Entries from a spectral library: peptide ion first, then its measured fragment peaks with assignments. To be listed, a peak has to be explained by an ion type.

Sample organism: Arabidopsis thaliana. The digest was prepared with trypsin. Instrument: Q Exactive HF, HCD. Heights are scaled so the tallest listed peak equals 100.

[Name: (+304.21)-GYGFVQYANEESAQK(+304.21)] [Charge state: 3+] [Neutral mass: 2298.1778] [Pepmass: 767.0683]
mz	intensity	annotation
101.072	16.7	Imm-Q
102.056	4.0	Imm-E
120.081	20.0	Imm-F
136.076	50.6	Imm-Y
159.077	2.7	int SA
186.088	5.4	int AN
207.113	4.1	int YA-CO
216.098	3.9	int NE-CO
226.082	6.1	int NE-H2O
228.135	11.7	int VQ
235.108	4.0	int YA
241.082	3.9	int EE-H2O
244.093	10.8	int NE
259.093	2.5	int EE
264.135	4.1	int QY-CO
281.679	2.2	y2-NH3^2+
292.129	3.9	int QY
305.214	12.9	whole tag
315.130	4.6	int ANE
317.196	3.7	y3-NH3^2+
349.151	3.8	int YAN
355.125	1.9	int NEE-H2O
362.236	6.6	b1
363.167	3.4	int QYA
373.135	4.2	int NEE
451.320	53.1	y1
478.191	2.7	int YANE
497.305	3.1	a2
525.300	10.1	b2
561.364	4.8	y2-H2O
562.352	14.8	y2-NH3
579.379	28.7	y2
582.321	32.8	b3
633.389	7.5	y3-NH3
650.416	20.3	y3
701.394	20.6	a4
719.437	1.8	y4-H2O
720.422	2.3	y4-NH3
729.389	100.0	b4
737.447	25.2	y4
800.463	9.3	a5
828.458	49.5	b5
848.481	3.7	y5-H2O
866.490	10.7	y5
928.521	5.2	a6
956.516	52.3	b6
977.523	2.1	y6-H2O
995.533	3.1	y6
1091.583	3.9	a7
1109.577	3.2	y7
1119.579	7.5	b7
1190.616	4.6	b8
How sure: near certain

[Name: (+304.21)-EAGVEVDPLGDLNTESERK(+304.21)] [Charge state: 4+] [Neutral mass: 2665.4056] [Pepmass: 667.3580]
mz	intensity	annotation
102.055	16.3	Imm-E
305.214	13.3	whole tag
326.135	4.4	int EVD-H2O
326.171	3.2	int DPL
344.145	7.7	int EVD
434.256	6.8	b1
451.319	100.0	y1
505.293	4.4	b2
554.972	2.9	y12^3+
562.314	25.6	b3
584.322	2.9	y7^2+
640.859	11.3	y8^2+
661.383	24.8	b4
698.374	3.8	y9^2+
726.883	30.4	y10^2+
762.433	2.7	a5
783.426	15.6	y11^2+
790.425	30.1	b5
831.953	26.4	y12^2+
889.486	4.1	b6
1004.519	9.7	b7
How sure: near certain

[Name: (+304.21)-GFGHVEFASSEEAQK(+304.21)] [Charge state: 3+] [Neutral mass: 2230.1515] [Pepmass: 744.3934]
mz	intensity	annotation
102.056	1.9	Imm-E
110.072	58.8	Imm-H
120.081	5.5	Imm-F
217.082	2.5	int SE
229.119	4.3	int VE
249.123	2.0	int EF-CO
259.093	1.7	int EE
277.119	1.6	int EF
305.214	16.1	whole tag
346.124	2.0	int SEE
352.196	100.0	b4^2+
362.236	4.4	b1
376.187	2.3	int VEF
401.730	29.2	b5^2+
451.320	46.4	y1
457.246	1.6	b6-H2O^2+
466.252	73.1	b6^2+
481.309	2.9	a2
509.305	6.5	b2
539.786	22.6	b7^2+
561.368	2.6	y2-H2O
562.352	9.1	y2-NH3
566.327	59.4	b3
575.305	10.8	b8^2+
579.379	16.9	y2
609.815	5.5	b9-H2O^2+
618.820	2.5	b9^2+
633.386	1.5	y3-NH3
650.416	20.1	y3
675.390	11.4	a4
703.385	30.9	b4
761.448	2.4	y4-H2O
779.459	9.5	y4
802.454	6.7	b5
890.489	1.6	y5-H2O
908.501	4.1	y5
931.496	5.9	b6
995.534	5.4	y6
How sure: near certain